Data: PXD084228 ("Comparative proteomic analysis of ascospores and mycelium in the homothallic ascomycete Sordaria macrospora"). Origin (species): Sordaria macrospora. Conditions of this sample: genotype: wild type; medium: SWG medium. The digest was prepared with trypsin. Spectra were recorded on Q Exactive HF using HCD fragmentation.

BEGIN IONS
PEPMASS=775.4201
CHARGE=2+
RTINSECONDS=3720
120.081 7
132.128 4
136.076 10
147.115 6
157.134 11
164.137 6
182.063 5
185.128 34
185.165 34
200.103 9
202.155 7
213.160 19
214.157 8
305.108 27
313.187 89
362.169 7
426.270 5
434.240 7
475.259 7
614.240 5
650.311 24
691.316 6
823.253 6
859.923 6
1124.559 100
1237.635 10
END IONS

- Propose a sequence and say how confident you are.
  LAQLPTYLSEWTK
Estimated confidence: secure
Next best: none

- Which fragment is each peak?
  147.12 (y1); 434.24 (y3); 650.31 (y5); 1124.56 (y9); 1237.64 (y10); 185.13 (b2); 313.19 (b3); 426.27 (b4); 157.13 (a2); 200.10 (int(AQ)); 362.17 (int(PTY)); 136.08 (imm. Y)

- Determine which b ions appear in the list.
  b2, b3 and b4.

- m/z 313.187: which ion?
  What appears at m/z 313.187 is b3, namely the first 3 residues (LAQ), charge 1+.

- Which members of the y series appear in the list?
  y1, y3, y5, y9 and y10.

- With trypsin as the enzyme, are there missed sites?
  It has none.